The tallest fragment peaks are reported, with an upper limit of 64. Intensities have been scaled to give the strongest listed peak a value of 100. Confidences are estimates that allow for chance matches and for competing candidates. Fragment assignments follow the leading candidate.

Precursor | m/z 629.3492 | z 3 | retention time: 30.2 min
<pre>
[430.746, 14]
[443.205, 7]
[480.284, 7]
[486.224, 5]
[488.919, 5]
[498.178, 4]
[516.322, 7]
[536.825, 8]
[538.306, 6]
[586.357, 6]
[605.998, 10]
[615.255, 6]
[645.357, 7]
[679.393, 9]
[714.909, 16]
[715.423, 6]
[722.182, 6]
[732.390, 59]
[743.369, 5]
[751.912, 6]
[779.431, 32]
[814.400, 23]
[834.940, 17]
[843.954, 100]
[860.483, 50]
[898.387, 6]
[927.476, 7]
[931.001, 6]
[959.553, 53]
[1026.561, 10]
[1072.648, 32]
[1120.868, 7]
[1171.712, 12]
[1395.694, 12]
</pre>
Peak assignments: y4+ 516.322; y5+ 645.357; y6+ 732.390; y7+ 860.483; y7++ 430.746; y8+ 959.553; y8++ 480.284; y9+ 1072.648; y9++ 536.825; y10+ 1171.712; y10++ 586.357; y12++ 679.393; y13++ 714.909; y14++ 779.431; y15++ 843.954; b8+ 814.400; b9+ 927.476; b10+ 1026.561; y15-H2O++ 834.940
Candidate: AKEEAGEVIVKSEELVR
Confidence: 0.99
PTMs: none
Formula: C81H140N22O29
Bonds covered: 11 of 16
Order not fixed by the main ion series: A1-K2, G6-E7, E14-R17

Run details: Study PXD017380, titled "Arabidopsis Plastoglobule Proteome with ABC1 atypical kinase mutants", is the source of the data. Taxon: Arabidopsis thaliana. Experimental condition: strain: Col-0; time: 2.5 weeks growth; medium: soil, 16 hour photoperiod. The digest was prepared with trypsin. Note that the instrument was Q Exactive.